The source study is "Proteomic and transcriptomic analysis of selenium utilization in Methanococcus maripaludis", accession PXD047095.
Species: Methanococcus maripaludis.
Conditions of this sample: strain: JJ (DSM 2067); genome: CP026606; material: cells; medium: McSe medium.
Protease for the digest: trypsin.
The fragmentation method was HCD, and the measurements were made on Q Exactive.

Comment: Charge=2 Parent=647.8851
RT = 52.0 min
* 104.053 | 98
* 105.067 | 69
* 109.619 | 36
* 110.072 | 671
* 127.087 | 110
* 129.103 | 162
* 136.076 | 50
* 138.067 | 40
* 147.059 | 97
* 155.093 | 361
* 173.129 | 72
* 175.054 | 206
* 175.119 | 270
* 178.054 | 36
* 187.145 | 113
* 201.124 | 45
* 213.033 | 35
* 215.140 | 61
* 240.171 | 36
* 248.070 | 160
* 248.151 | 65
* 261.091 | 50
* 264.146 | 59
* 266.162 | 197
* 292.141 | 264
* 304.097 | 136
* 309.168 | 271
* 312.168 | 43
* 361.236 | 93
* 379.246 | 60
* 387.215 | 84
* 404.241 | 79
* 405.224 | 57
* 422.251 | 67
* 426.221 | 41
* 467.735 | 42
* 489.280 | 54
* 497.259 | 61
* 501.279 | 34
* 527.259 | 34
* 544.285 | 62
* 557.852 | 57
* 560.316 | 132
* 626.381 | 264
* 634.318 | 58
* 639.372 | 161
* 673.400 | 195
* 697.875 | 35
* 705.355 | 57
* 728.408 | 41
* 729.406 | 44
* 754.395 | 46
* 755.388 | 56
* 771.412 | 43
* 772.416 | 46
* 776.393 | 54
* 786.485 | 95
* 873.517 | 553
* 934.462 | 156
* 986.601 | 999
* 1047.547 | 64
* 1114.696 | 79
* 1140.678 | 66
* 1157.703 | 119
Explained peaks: y1 (175.119), y5 (489.280), y6 (560.316), y7 (673.400), y8 (786.485), y9 (873.517), y10 (986.601), y11 (1157.703), b2 (309.168), b3 (422.251), y11-NH3 (1140.678), b2-NH3 (292.141), b3-H2O (404.241), b3-NH3 (405.224), precursor-NH3^2 (639.372), int. IS-CO (173.129), int. IS (201.124), immonium H (110.072)
Match: HK(carb)ISIIASGGIR
Estimated confidence: 75%
Alternative assignments: (carb)-HKISIIASGGIR (10%)